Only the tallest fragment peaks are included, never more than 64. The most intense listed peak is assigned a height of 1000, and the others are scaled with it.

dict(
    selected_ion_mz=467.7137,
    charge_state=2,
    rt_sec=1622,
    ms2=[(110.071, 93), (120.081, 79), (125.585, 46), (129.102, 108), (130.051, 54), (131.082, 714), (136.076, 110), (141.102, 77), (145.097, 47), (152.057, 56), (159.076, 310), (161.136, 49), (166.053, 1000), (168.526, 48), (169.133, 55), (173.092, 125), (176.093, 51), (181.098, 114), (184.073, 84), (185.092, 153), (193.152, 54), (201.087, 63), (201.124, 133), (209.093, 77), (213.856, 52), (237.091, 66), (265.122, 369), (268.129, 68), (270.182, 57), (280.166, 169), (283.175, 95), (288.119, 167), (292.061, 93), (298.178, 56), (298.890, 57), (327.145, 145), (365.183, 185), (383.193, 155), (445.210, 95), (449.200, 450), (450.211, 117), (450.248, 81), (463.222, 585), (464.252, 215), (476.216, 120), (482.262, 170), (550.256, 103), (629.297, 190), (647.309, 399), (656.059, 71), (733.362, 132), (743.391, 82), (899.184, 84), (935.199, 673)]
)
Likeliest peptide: SAEPSPTVM(+15.99)
P(correct): 99%
PTMs: oxidation on M9; Chemical formula: C38H63N9O16S; Theoretical neutral mass: 933.4113 Da; Precursor error: +1.6 ppm; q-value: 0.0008; Species: Homo sapiens; Observed mass: 933.413 Da; Stretches of unproven order: S1-A2, P6-T7
Peak identities:
- 166.053: y1
- 131.082: a2
- 463.222: y4
- 647.309: y6
- 265.122: y2
- 159.076: b2
- 629.297: y6-H2O
- 482.262: int. PSPTV
- 280.166: int. PTV-H2O
- 288.119: b3
- 383.193: int. PSPT
- 185.092: int. PS
- 201.124: y2-CH4SO
- 173.092: int. AE-CO
- 550.256: y5
- 445.210: y4-H2O
- 201.087: int. AE
- 298.178: int. PTV

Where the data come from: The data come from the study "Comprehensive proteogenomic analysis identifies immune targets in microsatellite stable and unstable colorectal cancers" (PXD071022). The sample was taken from Homo sapiens. The sample: material: primary tumor tissue (sigmoid colon); clinical group: colon adenocarcinoma; extract: HLA class I peptides (W6/32 immunoprecipitation). There was no protease digestion in this experiment. What were the spectra measured on? Orbitrap Ascend.